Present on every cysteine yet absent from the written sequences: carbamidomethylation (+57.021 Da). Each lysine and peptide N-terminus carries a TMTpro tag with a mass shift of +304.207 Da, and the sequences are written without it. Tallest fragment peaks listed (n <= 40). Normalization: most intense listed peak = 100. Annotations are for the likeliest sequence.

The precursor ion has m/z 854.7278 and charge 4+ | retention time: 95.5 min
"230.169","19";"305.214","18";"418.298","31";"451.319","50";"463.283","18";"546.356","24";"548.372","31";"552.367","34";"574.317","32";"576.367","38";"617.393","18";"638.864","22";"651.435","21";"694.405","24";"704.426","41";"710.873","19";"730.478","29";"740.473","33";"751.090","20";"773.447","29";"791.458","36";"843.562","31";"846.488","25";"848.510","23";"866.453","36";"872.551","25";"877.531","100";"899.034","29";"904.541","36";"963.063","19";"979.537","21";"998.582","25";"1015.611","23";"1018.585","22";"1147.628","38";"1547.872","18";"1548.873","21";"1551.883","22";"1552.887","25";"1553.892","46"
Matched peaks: 451.319 (y1 +K), 552.367 (y2 +T), 651.435 (y3 +V), 877.531 (y5 +PE), 740.473 (y8^2+ +GKL), 848.510 (y10^2+ +TD), 899.034 (y11^2+ +T), 963.063 (y12^2+ +Q), 998.582 (y13^2+ +A), 463.283 (b2 +SA), 576.367 (b3 +L), 704.426 (b4 +Q), 791.458 (b5 +S), 904.541 (b6 +I), 1018.585 (b7 +N), 1147.628 (b8 +E), 773.447 (b5-H2O), 548.372 (a3), 305.214 (whole tag)
Ranking:
1. SALQSINEW[Oxidation]AAQTTDGKLPEVTK | likely

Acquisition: Species of origin: Homo sapiens. Sample details: strain: GSC456; material: glioblastoma stem cells; health: glioblastoma; fraction: 04. Digestion enzyme: trypsin. Instrument: Orbitrap Fusion Lumos (fragmentation by HCD).